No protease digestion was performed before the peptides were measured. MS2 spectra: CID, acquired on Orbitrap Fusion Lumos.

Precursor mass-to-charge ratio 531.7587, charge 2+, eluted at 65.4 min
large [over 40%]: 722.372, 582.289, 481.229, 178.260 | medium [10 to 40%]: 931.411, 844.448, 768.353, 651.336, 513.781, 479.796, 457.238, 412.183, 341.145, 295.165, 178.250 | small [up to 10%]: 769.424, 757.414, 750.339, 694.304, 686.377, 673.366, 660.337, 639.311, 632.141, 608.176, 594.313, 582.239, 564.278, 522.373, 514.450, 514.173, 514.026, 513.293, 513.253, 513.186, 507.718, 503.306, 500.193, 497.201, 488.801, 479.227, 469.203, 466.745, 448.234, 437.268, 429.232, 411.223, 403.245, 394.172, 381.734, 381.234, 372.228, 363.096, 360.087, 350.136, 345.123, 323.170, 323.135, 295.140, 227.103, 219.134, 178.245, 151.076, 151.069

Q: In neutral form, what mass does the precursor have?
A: With 1.00728 as the proton mass, (m/z − 1.00728) × 2 = 1061.503 Da.

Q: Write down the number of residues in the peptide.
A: Length: 11 residues.

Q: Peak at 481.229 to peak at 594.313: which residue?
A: The difference is 113.084, which corresponds to leucine or isoleucine (L/I), residue mass 113.084.

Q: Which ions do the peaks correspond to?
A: 295.165 (y2+ +YL), 481.229 (y4+ +GE), 594.313 (y5+ +L), 651.336 (y6+ +G), 722.372 (y7+ +A), 341.145 (b4+), 412.183 (b5+ +A), 469.203 (b6+ +G), 582.289 (b7+ +L), 639.311 (b8+ +G), 768.353 (b9+ +E), 931.411 (b10+ +Y), 323.135 (b4-H2O+), 394.172 (b5-H2O+), 564.278 (b7-H2O+), 750.339 (b9-H2O+), 227.103 (int. PE), 350.136 (int. GEY)

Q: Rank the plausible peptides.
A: GGPEAGLGEYL, probability 0.99
Likely interfering peptide: RVFPWASSL [z=2] - 219.134 (y2+), 403.245 (b3+), 660.337 (y6+), 686.377 (b5+), 757.414 (b6+), 844.448 (b7+)